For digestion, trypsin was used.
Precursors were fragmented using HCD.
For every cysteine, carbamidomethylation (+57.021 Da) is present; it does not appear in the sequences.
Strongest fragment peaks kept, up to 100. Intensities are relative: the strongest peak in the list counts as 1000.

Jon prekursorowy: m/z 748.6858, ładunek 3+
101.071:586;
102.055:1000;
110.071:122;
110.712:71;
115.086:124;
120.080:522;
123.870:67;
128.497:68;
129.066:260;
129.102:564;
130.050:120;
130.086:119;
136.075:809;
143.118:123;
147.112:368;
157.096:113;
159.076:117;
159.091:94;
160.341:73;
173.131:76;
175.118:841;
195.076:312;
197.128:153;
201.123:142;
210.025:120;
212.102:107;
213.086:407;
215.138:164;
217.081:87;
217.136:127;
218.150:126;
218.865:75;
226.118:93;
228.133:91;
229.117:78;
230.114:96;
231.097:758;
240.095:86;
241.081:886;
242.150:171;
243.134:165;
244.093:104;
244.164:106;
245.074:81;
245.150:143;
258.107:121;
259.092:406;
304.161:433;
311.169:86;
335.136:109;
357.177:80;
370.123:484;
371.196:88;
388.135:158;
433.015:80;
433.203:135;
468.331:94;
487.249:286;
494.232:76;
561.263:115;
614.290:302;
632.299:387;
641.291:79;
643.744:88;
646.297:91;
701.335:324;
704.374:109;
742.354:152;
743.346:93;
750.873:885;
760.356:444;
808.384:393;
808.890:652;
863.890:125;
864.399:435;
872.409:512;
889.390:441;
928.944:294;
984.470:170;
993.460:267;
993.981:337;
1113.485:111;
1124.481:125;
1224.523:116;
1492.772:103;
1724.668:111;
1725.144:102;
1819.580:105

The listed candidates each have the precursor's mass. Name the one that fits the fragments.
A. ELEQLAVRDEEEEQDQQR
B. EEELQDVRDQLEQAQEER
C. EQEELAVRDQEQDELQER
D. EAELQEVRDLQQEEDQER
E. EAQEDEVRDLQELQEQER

Answer: B, EEELQDVRDQLEQAQEER. Matched b and y ions per candidate: 2 for A, 15 for B, 5 for C, 2 for D and 3 for E.

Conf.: high, 99%
Annotation: immonium Q (101.071) | a1 (102.055) | y1 (175.118) | int(EL-CO) (215.138) | int(EQ-CO) (230.114) | a2 (231.097) | int(EQ-H2O) (240.095) | b2-H2O (241.081) | int(LQ) (242.150) | int(EL) (243.134) | int(QD) (244.093) | int(EQ) (258.107) | b2 (259.092) | y2 (304.161) | int(LQD) (357.177) | b3-H2O (370.123) | b3 (388.135) | y3 (433.203) | y4 (561.263) | y5-H2O (614.290) | y5 (632.299) | y11++ (701.335) | y6-H2O (742.354) | y12++ (750.873) | y6 (760.356) | y13++ (808.384) | y13++ isotope (808.890) | y14-NH3++ (863.890) | y14++ (872.409) | y7 (889.390) | y15++ (928.944) | y8-H2O (984.470) | y16++ (993.460)